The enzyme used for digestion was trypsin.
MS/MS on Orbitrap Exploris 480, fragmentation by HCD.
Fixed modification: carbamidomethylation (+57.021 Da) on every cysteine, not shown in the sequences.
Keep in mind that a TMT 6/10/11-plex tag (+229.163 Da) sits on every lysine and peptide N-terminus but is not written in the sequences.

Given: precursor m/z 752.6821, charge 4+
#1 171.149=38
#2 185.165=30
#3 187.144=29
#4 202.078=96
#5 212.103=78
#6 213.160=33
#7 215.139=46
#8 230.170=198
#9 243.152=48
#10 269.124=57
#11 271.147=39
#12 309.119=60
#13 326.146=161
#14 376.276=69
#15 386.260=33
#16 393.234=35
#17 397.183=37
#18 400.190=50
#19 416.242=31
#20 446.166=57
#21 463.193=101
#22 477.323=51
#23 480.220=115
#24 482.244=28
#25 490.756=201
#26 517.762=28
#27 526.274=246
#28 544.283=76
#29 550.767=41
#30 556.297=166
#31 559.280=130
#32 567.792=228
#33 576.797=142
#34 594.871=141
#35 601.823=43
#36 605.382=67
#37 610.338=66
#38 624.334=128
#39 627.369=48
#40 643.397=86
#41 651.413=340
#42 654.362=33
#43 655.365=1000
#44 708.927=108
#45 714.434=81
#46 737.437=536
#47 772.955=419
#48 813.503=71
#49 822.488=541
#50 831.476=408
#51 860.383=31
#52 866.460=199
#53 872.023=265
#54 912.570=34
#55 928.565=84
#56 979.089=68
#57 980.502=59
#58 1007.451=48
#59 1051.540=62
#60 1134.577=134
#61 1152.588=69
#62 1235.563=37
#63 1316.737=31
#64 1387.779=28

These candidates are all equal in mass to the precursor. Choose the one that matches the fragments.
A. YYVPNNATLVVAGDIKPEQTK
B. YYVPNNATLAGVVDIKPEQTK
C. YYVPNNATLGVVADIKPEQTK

A, YYVPNNATLVVAGDIKPEQTK.

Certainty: almost certain, 99%
Ions assigned: 185.165 = internal LV-CO, 187.144 = internal TL-CO, 212.103 = internal PN, 213.160 = internal LV, 215.139 = internal TL, 230.170 = intact tag, 326.146 = internal PNN, 376.276 = y1, 393.234 = b1, 397.183 = internal PNNA, 416.242 = y5 2+, 477.323 = y2, 556.297 = b2, 594.871 = y6 2+, 605.382 = y3, 627.369 = a3, 643.397 = internal GDIK, 651.413 = y7 2+, 655.365 = b3, 708.927 = y8 2+, 737.437 = y9 2+, 772.955 = y10 2+, 822.488 = y11 2+, 831.476 = y5, 866.460 = b5, 872.023 = y12 2+, 928.565 = y13 2+, 979.089 = y14 2+, 980.502 = b6, 1051.540 = b7, 1134.577 = b8-H2O, 1152.588 = b8